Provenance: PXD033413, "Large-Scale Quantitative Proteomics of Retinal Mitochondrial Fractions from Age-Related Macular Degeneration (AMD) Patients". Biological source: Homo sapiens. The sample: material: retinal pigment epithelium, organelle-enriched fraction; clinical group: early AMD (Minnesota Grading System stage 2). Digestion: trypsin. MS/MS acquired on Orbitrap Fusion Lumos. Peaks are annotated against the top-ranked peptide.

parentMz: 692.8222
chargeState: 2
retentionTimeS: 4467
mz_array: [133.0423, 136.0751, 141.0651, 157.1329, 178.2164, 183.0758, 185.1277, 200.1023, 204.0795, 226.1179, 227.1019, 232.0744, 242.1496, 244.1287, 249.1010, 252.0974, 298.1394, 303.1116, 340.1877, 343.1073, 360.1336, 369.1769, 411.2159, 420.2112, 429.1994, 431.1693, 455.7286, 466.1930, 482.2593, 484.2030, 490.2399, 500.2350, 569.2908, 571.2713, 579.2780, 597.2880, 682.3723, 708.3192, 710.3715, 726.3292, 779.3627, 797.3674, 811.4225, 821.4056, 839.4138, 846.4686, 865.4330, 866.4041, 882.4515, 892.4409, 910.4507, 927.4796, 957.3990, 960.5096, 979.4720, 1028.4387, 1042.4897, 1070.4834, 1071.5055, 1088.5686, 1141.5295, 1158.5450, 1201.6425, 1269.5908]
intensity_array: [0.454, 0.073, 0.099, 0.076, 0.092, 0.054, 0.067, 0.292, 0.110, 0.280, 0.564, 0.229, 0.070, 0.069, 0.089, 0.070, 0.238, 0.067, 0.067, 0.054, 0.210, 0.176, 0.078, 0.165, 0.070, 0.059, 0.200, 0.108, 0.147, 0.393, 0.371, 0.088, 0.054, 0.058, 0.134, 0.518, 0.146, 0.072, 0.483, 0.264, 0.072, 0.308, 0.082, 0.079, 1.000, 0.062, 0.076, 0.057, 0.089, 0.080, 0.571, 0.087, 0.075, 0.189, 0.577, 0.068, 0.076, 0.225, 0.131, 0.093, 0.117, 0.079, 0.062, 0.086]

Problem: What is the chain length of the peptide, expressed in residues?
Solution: A total of 13 residues.

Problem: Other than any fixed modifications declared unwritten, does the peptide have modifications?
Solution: Yes, the peptide bears carbamidomethylation on C10.

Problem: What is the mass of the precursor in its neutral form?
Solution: Mass (neutral) 1383.630 Da, computed as (m/z − 1.00728) × 2.

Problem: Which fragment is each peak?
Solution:
y2+ +QP: 244.13
b3+ +LPE: 340.19
b5+ +AA: 482.26
b6+ +D: 597.29
b7+ +L: 710.37
b8+ +E: 839.41
b9+ +A: 910.45
b10+ +C(+57.02): 1070.48
b11+ +A: 1141.53
b12+ +Q: 1269.59
y2-H2O+: 226.12
y2-NH3+: 227.10
y3-NH3+: 298.14
y9-NH3+: 957.40
y10-NH3+: 1028.44
b6-H2O+: 579.28
b8-H2O+: 821.41
b9-H2O+: 892.44
a6+: 569.29
a7+: 682.37
a8+: 811.42
a9+: 882.45
a10+: 1042.49
AQ internal: 200.10
AC(+57.02)-CO internal: 204.08
AC(+57.02) internal: 232.07
AC(+57.02)A internal: 303.11
C(+57.02)AQ internal: 360.13
PEAA internal: 369.18
ADLE internal: 429.20
AC(+57.02)AQ internal: 431.17
PEAAD internal: 484.20
Imm-C(cam): 133.04

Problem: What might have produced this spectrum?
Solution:
* LPEAADLEAC(+57.02)AQP, probability 95%

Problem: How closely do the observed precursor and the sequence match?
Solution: The error is -3.0 ppm relative to the theoretical m/z of 692.8243.

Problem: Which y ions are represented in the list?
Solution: y2.

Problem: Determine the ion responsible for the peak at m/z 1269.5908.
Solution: The ion at m/z 1269.5908 is b12+, corresponding to the first 12 residues (LPEAADLEACAQ), charge 1+.